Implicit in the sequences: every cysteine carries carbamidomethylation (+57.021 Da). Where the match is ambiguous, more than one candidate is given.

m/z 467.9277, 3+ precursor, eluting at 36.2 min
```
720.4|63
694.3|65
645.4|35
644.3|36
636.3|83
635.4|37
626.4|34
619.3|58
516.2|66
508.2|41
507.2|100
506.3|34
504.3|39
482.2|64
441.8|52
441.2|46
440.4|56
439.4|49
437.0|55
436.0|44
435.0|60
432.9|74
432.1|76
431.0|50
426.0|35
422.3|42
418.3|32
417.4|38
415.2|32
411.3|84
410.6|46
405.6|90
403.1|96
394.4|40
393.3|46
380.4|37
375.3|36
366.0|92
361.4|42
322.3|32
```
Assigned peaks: y3 (322.3) | y4 (393.3) | y5 (507.2) | y5 13C (508.2) | b10++ (626.4) | y10++ (635.4) | y6 (636.3)
Proposed peptide: K[+4.0251]K[+4.0251]EWWENAGNK[+4.0251] [confident, 99%]
Calculated monoisotopic mass: 1400.7590 Da
Error: +1.6 ppm
Backbone bonds with an ion: 6 of 10
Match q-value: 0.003
Protein match: Brefeldin A-inhibited guanine nucleotide-exchange protein 3 (ARFGEF3, Q5TH69)
Protein's organism: Homo sapiens
Precursor neutral mass: 1400.761 Da
Order taken from the database: K2-W5, G9-N10

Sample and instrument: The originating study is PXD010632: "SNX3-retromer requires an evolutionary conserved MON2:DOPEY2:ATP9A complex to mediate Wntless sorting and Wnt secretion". Source organism: Homo sapiens. Recorded for this sample: strain: RPE-1; material: cell lysate; extract: GFP nanotrap immunoprecipitation; silac channels: GFP (light), GFP-SNX3 (medium), GFP-SNX12 (heavy). Protease: trypsin. The instrument in this experiment was LTQ Orbitrap Velos; ions were fragmented by CID. MS2 resolution: low (0.5 m/z tolerance).